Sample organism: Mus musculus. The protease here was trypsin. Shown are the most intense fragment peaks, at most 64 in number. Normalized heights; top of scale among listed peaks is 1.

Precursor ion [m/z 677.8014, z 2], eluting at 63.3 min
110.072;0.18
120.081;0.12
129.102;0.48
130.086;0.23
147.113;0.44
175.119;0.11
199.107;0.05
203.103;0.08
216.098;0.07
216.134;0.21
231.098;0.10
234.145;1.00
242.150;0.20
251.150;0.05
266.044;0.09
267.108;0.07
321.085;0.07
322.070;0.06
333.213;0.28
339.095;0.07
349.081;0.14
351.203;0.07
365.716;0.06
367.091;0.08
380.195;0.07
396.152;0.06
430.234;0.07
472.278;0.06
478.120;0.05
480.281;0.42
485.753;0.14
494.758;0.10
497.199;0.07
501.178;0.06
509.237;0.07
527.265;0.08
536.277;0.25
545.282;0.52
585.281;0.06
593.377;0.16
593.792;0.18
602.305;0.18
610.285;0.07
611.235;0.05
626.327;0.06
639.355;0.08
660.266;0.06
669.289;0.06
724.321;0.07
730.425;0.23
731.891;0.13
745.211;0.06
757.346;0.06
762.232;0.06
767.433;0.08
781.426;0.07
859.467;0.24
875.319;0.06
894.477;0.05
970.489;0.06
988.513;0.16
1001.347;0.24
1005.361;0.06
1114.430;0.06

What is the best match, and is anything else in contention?
C(triox)NTEEHIFVSK, probable

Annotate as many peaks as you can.
234.145: y(2)
545.282: y(9)++
129.102: y(1)-H2O
147.113: y(1)
480.281: y(4)
333.213: y(3)
536.277: y(9)-H2O++
859.467: y(7)
130.086: y(1)-NH3
730.425: y(6)
216.134: y(2)-H2O
602.305: y(10)++
593.792: y(10)-NH3++
110.072: immonium H
988.513: y(8)
349.081: b(3)-H2O
485.753: y(8)-H2O++
120.081: immonium F
231.098: internal-TE
494.758: y(8)++
266.044: b(2)
527.265: internal-EHIF
203.103: internal-TE-CO
367.091: b(3)
380.195: internal-EHI
497.199: internal-TEEH
216.098: internal-NT
267.108: internal-EH
339.095: a(3)
430.234: y(7)++
509.237: internal-EEHI
1005.361: b(8)-NH3
396.152: internal-EEH
669.289: precursor-NH3++
365.716: y(6)++
762.232: b(6)
745.211: b(6)-NH3
875.319: b(7)
251.150: internal-HI
478.120: b(4)-H2O

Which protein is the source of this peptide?
Lysosome-associated membrane glycoprotein 1 (Lamp1, P11438), residues 327 to 337.

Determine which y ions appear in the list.
y1, y2, y3, y4, y6, y7, y8, y9 and y10.

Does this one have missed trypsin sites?
Missed sites: 0.

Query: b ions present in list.
b2, b3, b6 and b7.